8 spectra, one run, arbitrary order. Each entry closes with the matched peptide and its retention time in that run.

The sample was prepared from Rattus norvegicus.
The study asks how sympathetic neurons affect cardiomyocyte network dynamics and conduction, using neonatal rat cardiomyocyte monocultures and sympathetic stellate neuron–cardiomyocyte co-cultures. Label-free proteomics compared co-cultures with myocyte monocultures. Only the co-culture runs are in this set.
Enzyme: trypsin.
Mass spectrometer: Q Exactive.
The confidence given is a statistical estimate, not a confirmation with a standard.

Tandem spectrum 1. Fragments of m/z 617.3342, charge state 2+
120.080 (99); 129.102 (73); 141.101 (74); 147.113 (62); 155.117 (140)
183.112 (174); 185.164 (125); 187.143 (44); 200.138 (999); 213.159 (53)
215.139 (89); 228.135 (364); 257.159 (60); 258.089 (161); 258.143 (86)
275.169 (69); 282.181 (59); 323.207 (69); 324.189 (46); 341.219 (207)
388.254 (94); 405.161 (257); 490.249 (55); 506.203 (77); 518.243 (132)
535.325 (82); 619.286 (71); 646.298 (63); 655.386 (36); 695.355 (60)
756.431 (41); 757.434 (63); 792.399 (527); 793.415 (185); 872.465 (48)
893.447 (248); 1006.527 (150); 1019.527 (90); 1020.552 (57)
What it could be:
1. NLLTPC(cam)FIQK	confident, 99%
What each peak is:
a2 200.138
y6 792.399
b2 228.135
int(PC(cam)F) 405.161
y7 893.447
b3 341.219
int(PC(cam)) 258.089
y8 1006.527
int(PC(cam)FI) 518.243
imm. F 120.080
y3 388.254
int(LT) 215.139
y2-NH3 258.143
y4 535.325
int(TPC(cam)F) 506.203
y1-H2O 129.102
y2 275.169
b3-H2O 323.207
int(PC(cam)FIQ) 646.298
y1 147.113
y2-H2O 257.159
y5 695.355
b3-NH3 324.189
int(LT-CO) 187.143
Eluted at 83.5 min

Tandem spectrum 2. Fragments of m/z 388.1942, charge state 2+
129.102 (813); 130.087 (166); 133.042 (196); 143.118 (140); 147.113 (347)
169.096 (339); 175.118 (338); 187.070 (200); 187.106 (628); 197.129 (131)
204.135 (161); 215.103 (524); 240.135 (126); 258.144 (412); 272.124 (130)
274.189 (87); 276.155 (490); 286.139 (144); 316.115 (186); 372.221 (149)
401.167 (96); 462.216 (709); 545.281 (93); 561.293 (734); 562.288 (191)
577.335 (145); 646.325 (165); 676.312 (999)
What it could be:
1. VDVGEEK	confident, 98%
What each peak is:
y6 676.312
y1-H2O 129.102
y5 561.293
y4 462.216
a2 187.106
b2 215.103
y2 276.155
y2-H2O 258.144
y1 147.113
int(GE) 187.070
int(GEE) 316.115
y1-NH3 130.087
int(VGE) 286.139
int(DVG) 272.124
int(DVGE) 401.167
Eluted at 28.6 min

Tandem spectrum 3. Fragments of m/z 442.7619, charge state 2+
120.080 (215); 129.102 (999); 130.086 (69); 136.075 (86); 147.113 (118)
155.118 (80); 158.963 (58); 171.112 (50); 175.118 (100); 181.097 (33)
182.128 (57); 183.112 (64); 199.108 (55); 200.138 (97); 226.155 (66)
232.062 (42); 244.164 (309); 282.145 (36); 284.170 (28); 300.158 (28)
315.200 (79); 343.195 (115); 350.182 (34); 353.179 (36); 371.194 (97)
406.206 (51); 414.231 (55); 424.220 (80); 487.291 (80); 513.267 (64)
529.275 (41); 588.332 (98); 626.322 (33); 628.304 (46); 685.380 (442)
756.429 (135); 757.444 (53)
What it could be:
1. KAPTTAAPK	confident, 99%
What each peak is:
y1-H2O 129.102
y7 685.380
y2 244.164
y8 756.429
y1 147.113
y7²⁺ 343.195
y6 588.332
b2 200.138
y5 487.291
y3 315.200
y1-NH3 130.086
y2-H2O 226.155
b2-NH3 183.112
b2-H2O 182.128
int(PT) 199.108
int(PT-CO) 171.112
int(PT-H2O) 181.097
Eluted at 22.8 min

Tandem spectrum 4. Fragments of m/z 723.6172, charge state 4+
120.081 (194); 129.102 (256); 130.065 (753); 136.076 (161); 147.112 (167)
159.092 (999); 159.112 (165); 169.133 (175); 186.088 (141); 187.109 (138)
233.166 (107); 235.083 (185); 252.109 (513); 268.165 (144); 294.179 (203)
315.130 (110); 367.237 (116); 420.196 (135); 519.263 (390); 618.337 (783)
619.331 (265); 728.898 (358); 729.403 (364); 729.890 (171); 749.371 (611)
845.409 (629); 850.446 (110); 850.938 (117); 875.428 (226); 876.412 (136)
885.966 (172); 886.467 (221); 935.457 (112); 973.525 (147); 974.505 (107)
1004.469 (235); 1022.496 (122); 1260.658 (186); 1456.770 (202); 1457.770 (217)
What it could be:
1. NHPAVVMWSVANEPVSSLKPAGYYFK	confident, 99%
What each peak is:
imm. W 159.092
b6 618.337
y7 845.409
b7 749.371
b2 252.109
b5 519.263
y13²⁺ 13C 729.403
y13²⁺ 728.898
y1-H2O 129.102
b9-H2O 1004.469
y16²⁺ 13C 886.467
y13 13C 1457.770
y2 294.179
y13 1456.770
imm. F 120.081
y11 1260.658
b2-NH3 235.083
y16²⁺ 885.966
y1 147.112
int(SV-CO) 159.112
imm. Y 136.076
y8 973.525
int(PAV) 268.165
int(AN) 186.088
int(SV) 187.109
b4 420.196
b9 1022.496
b8 935.457
int(ANE) 315.130
y15²⁺ 850.446
Eluted at 94.7 min

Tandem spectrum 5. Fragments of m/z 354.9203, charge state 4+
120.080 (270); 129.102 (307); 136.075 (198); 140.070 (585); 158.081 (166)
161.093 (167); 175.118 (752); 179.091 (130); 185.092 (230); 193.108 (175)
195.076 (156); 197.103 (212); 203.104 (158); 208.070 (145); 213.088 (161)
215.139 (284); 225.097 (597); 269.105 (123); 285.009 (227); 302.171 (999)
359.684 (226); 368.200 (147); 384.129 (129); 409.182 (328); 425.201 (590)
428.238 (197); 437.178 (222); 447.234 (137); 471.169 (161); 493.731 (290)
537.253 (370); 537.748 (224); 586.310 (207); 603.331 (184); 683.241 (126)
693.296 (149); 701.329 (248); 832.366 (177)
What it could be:
1. IETSHMDGTNRR	confident, 99%
What each peak is:
y5²⁺ 302.171
y1 175.118
int(SH) 225.097
y7²⁺ 425.201
y9²⁺ 537.253
y8²⁺ 493.731
a2 215.139
y6-NH3 701.329
y6²⁺ 359.684
int(SH-CO) 197.103
y5-NH3 586.310
y3-NH3 428.238
y5 603.331
y7-NH3 832.366
int(HM) 269.105
Eluted at 26.7 min

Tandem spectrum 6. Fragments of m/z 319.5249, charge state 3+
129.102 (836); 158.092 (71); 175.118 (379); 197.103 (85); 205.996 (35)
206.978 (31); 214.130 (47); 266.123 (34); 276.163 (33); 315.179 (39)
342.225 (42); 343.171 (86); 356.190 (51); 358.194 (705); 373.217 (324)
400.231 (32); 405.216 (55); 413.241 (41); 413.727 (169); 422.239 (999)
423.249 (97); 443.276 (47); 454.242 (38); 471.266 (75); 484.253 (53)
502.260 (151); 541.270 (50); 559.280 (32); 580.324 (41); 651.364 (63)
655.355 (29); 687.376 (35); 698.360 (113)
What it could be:
1. LKGREPTR	confident, 99%
What each peak is:
y7²⁺ 422.239
y6²⁺ 358.194
y1 175.118
y3 373.217
y7-NH3²⁺ 413.727
y4 502.260
y6-NH3 698.360
int(GRE) 343.171
int(KGRE) 471.266
y1-NH3 158.092
y4-H2O 484.253
y3-NH3 356.190
int(GR) 214.130
int(KGR) 342.225
y2 276.163
Eluted at 19.7 min

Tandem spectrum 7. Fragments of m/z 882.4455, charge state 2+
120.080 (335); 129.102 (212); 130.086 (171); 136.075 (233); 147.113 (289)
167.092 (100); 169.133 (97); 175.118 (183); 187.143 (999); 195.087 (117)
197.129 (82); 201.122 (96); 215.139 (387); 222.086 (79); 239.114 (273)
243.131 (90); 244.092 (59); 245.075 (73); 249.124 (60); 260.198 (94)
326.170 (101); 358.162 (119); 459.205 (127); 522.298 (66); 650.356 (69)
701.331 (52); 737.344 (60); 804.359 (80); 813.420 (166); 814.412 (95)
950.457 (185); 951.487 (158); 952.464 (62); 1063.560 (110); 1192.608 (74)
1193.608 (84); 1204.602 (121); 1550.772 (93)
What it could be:
1. TIEDLELHYQDFIK	confident, 99%
What each peak is:
a2 187.143
b2 215.139
imm. F 120.080
y1 147.113
imm. Y 136.075
y1-H2O 129.102
y7 950.457
y1-NH3 130.086
y6 813.420
b8 951.487
b4 459.205
int(IED) 358.162
y8 1063.560
b3-H2O 326.170
b7 814.412
y2 260.198
y9 13C 1193.608
b2-H2O 197.129
y9 1192.608
y5 650.356
y4 522.298
int(QD) 244.092
b6 701.331
Eluted at 91.7 min

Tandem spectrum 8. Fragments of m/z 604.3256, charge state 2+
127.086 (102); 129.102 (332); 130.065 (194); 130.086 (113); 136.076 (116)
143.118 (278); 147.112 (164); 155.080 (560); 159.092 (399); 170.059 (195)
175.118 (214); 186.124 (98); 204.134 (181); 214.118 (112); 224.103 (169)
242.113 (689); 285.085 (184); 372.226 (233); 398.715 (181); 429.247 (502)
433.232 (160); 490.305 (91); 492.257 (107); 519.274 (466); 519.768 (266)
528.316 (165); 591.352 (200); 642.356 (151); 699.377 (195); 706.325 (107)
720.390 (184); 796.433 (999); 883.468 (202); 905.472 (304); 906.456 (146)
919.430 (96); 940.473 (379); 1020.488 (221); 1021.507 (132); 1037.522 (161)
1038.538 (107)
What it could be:
1. GLPGSPGNVGPAGK	confident, 99%
What each peak is:
y9 796.433
int(PGS) 242.113
int(PG) 155.080
y5 429.247
y12²⁺ 519.274
y11 940.473
y1-H2O 129.102
a2 143.118
y4 372.226
y10 883.468
y8 699.377
y2 204.134
y9²⁺ 398.715
int(PGS-H2O) 224.103
y6 528.316
y1 147.112
y12 1037.522
y10-H2O²⁺ 433.232
y7 642.356
y1-NH3 130.086
int(NV) 214.118
int(PG-CO) 127.086
y2-H2O 186.124
Eluted at 50.4 min